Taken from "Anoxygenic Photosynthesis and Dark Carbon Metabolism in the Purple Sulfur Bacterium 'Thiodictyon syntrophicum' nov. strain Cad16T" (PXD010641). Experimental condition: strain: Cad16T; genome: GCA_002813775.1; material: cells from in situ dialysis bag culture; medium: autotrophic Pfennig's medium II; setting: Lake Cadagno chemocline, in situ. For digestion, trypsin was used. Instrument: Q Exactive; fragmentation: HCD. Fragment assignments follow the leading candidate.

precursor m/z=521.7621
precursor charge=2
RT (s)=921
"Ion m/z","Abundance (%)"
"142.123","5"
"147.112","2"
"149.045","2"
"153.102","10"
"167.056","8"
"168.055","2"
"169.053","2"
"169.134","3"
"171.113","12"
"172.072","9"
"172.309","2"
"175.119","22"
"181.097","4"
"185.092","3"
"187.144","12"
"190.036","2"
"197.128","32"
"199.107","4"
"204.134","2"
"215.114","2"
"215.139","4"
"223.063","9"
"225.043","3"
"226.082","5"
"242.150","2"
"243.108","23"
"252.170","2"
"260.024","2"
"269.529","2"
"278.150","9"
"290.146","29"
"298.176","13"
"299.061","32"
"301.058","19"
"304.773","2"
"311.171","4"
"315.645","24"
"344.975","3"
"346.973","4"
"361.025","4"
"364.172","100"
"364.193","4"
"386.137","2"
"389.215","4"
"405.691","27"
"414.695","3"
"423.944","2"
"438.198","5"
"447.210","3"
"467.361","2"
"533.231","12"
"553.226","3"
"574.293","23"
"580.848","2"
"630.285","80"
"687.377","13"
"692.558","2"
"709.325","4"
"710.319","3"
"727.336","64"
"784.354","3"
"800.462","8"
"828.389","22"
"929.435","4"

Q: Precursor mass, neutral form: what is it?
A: Taking the proton mass 1.00728 off the m/z and then multiplying by 2 gives 1041.510 Da.

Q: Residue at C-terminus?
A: R = arginine.

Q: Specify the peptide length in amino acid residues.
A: 9 residues long.

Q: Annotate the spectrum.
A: 175.119: y1 +R, 290.146: y2 +D, 533.231: y4 +QD, 630.285: y5 +P, 315.645: y5++, 727.336: y6 +P, 364.172: y6++, 828.389: y7 +T, 414.695: y7++, 929.435: y8 +T, 215.139: b2 +LT, 709.325: y6-H2O, 405.691: y7-H2O++, 197.128: b2-H2O, 298.176: b3-H2O, 187.144: a2, 171.113: int. TP-CO, 181.097: int. TP-H2O, 199.107: int. TP, 438.198: int. PPQD, 553.226: int. PPQDD

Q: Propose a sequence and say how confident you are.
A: LTTPPQDDR
Probability: 99%

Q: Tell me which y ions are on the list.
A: y1, y2, y4, y5, y6, y7 and y8.

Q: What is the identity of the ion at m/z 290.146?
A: m/z 290.146 = y2; the last 2 residues (DR), charge 1+.

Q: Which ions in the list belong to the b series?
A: b2.